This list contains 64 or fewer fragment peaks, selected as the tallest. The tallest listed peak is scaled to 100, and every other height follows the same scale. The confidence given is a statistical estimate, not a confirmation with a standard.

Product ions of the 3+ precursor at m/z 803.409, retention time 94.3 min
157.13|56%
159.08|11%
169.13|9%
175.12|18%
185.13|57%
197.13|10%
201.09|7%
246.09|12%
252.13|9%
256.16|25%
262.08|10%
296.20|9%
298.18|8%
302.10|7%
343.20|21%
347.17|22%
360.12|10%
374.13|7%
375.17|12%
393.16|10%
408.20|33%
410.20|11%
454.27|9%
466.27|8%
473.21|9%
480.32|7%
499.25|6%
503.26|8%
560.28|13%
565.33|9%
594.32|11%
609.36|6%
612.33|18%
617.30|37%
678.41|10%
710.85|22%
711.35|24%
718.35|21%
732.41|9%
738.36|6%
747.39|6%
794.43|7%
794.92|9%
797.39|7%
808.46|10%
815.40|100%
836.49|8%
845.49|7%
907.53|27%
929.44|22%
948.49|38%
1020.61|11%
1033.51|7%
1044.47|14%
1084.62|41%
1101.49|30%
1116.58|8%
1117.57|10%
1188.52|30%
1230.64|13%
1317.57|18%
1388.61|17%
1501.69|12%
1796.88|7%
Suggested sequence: AIASPTAPVVLAESGDNPTGGGVGDR [0.99]
Mods: none
Theoretical neutral mass: 2407.1979 Da
Share of listed intensity explained: 69%
Backbone bonds with an ion: 19 of 25
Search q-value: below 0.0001
Ions assigned:
* 815.40 = y9
* 185.13 = b2
* 157.13 = a2
* 617.30 = y7
* 408.20 = y9²⁺
* 1101.49 = y12
* 1188.52 = y13
* 907.53 = b10
* 256.16 = b3
* 347.17 = y3
* 929.44 = y10
* 343.20 = b4
* 718.35 = y8
* 1317.57 = y14
* 612.33 = b7
* 175.12 = y1
* 1388.61 = y15
* 1044.47 = y11
* 560.28 = y6
* 1501.69 = y16
* 159.08 = int(AS)
* 1020.61 = b11
* 594.32 = b7-H2O
* 197.13 = int(PV)
* 808.46 = b9
* 169.13 = int(PV-CO)
* 296.20 = int(PVV)
* 252.13 = y5²⁺
* 565.33 = int(PTAPVV)
* 503.26 = y5
* 466.27 = int(PTAPV)
* 1033.51 = y22²⁺
* 480.32 = int(PVVLA)
* 374.13 = int(SGDN)
* 1796.88 = y19
* 201.09 = int(AE)
* 609.36 = int(PVVLAE)

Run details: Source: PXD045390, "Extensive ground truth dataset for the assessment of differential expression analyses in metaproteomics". The protein sample was treated with trypsin for digestion. Acquisition: HCD on Orbitrap Exploris 480.